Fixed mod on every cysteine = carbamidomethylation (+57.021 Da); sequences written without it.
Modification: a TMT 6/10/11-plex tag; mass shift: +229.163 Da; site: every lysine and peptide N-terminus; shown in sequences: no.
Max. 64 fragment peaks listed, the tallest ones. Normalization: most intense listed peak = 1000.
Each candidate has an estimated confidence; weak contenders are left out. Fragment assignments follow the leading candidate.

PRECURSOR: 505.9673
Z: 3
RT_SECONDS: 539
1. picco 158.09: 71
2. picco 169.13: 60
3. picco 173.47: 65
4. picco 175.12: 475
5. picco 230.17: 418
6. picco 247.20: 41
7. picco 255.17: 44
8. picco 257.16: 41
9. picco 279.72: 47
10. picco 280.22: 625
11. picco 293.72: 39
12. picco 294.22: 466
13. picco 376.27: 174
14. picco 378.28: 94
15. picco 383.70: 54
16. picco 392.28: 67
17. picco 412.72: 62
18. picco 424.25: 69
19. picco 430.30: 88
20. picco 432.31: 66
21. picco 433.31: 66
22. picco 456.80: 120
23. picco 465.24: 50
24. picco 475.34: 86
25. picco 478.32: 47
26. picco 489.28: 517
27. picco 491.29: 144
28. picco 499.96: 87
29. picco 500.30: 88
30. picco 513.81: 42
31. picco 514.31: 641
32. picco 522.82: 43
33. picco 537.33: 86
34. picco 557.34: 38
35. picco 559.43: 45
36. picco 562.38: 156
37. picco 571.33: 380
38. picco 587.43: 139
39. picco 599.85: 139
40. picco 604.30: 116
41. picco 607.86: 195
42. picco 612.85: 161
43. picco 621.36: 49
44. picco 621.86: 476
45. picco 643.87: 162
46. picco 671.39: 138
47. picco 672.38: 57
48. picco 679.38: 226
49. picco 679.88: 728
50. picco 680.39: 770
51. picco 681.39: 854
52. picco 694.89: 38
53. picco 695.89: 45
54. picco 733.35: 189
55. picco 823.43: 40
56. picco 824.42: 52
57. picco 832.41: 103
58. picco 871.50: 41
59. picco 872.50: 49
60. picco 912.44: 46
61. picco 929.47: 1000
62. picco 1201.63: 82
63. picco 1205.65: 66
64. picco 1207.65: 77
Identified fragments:
y1-NH3: 158.09
y1: 175.12
tag ion: 230.17
y2-NH3: 257.16
b1(2+): 294.22
b3(2+): 392.28
b4(2+): 456.80
y8(2+): 465.24
y4: 489.28
precursor-H2O(3+): 499.96
precursor-NH3(3+): 500.30
b5(2+): 514.31
a1: 559.43
b6(2+): 571.33
b1: 587.43
y5: 604.30
b7-H2O(2+): 612.85
b7(2+): 621.86
b8(2+): 671.39
y6: 733.35
y7: 832.41
y8-NH3: 912.44
y8: 929.47
Rank 1: KPVEDNTVR (very strong, 99%)
Error: -1.4 ppm
Backbone bonds with an ion: 8 of 8
From protein: Adenylate kinase (ADK1, G0RY15)
Residues: 37-45
Protein's organism: Chaetomium thermophilum

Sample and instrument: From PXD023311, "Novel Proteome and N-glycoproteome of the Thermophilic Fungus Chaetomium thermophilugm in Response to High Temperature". The sample originates from Thermochaetoides thermophila. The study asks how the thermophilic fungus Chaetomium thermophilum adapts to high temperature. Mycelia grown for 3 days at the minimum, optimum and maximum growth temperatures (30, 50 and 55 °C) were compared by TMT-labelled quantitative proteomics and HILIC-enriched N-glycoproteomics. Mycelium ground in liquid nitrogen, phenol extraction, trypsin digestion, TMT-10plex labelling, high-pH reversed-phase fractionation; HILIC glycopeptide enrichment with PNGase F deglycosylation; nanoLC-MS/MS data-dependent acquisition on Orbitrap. Conditions of this sample: strain: CGMCC 3.17990; material: mycelium; medium: CCM medium; time: 3 days growth; temperature: 30, 50 and 55 °C mixed in one TMT set; fraction: 17. Enzymatic digestion was performed using trypsin. Fragmentation by HCD; spectra measured on Q Exactive Plus.